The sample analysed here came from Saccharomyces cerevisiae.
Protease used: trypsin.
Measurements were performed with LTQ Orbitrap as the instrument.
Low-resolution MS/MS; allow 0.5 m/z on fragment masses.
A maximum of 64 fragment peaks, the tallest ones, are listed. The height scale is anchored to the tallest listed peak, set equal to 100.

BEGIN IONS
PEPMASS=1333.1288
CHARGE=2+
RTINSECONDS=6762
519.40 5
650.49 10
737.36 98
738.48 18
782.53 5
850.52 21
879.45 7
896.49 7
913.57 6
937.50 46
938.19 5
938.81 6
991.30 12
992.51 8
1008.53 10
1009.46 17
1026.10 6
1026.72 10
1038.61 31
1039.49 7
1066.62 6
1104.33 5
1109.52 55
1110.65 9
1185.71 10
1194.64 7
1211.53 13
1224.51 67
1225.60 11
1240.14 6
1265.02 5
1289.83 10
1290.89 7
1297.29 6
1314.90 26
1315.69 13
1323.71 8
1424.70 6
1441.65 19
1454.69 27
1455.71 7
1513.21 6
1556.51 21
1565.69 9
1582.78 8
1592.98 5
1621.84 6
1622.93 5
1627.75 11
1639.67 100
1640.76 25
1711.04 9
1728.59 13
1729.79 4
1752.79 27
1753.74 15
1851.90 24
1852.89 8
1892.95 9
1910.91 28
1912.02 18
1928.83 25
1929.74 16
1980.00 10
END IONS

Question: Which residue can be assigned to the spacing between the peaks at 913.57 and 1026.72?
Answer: Between the peaks lies a gap of 113.15, matching leucine or isoleucine (L/I), for which the residue mass is 113.08.

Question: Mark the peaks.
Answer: 519.40: y4 | 650.49: y5 | 737.36: y6 | 850.52: y7 | 937.50: y8 | 1038.61: y9 | 1109.52: y10 | 1224.51: y11 | 1323.71: y12 | 1454.69: y13 | 1582.78: y14 | 1639.67: y15 | 1752.79: y16 | 1851.90: y17 | 1980.00: y18 | 1104.33: y20²⁺ | 1240.14: y23²⁺ | 913.57: b9 | 1026.72: b10 | 1211.53: b12 | 1441.65: b14 | 1556.51: b15 | 1627.75: b16 | 1728.59: b17 | 1928.83: b19 | 1565.69: y14-NH3 | 1621.84: y15-H2O | 896.49: b9-NH3 | 1008.53: b10-H2O | 1009.46: b10-NH3 | 1066.62: b11-NH3 | 1194.64: b12-NH3 | 1424.70: b14-NH3 | 1910.91: b19-H2O | 738.48: y6+i | 1039.49: y9+i | 1110.65: y10+i | 1225.60: y11+i | 1455.71: y13+i | 1622.93: y15-H2O+i | 1640.76: y15+i | 1729.79: b17+i | 1753.74: y16+i | 1852.89: y17+i | 1912.02: b19-H2O+i | 1929.74: b19+i

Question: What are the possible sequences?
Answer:
- GESNAINQVIGQMVDATSISMEQSR | 0.99

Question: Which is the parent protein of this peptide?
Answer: Protein SPA2 (SPA2, P23201), residues 1355 to 1379.

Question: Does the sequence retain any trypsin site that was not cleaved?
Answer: No missed sites.